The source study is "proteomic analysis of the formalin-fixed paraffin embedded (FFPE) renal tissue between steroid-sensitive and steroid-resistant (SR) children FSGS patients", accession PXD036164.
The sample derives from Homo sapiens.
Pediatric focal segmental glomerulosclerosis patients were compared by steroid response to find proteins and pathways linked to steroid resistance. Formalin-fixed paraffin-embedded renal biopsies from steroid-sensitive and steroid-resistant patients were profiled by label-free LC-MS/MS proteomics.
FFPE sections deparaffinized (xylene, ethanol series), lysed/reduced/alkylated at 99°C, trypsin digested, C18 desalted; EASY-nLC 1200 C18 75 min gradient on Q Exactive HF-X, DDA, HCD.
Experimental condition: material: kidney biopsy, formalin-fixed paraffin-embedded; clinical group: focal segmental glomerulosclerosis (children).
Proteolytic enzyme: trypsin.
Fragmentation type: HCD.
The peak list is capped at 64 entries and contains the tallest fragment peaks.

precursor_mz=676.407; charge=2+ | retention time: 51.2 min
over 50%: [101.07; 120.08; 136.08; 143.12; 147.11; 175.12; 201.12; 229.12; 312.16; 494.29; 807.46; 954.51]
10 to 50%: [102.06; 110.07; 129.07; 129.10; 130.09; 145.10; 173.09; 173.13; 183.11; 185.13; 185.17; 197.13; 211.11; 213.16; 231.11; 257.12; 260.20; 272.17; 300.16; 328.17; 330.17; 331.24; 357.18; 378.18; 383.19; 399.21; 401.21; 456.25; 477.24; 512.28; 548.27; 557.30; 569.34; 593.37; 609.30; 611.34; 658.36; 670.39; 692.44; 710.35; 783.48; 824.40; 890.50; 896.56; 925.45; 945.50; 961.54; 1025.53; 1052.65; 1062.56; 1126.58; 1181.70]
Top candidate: (cam)-IEGVLLLGEPVR, 85%
Modified residues: carbamidomethylation on the N-terminus; Molecular formula: C61H106N16O18; Theoretical neutral mass: 1350.7871 Da; Intensity explained: 24%; Cleavages seen: 8 of 11; Source protein: Haloacid dehalogenase-like hydrolase domain-containing 5 (HDHD5, Q9BXW7); Species: Homo sapiens; Precursor neutral mass: 1350.799 Da; Stretches of unproven order: G8-V11
Assigned peaks:
a1+	143.12
y1+	175.12
b3+	357.18
y10+	1052.65
a2+	272.17
y8+	896.56
b4+	456.25
b2+	300.16
y6+	670.39
y7+	783.48
y5+	557.30
Imm-E	102.06
b5+	569.34
y11+	1181.70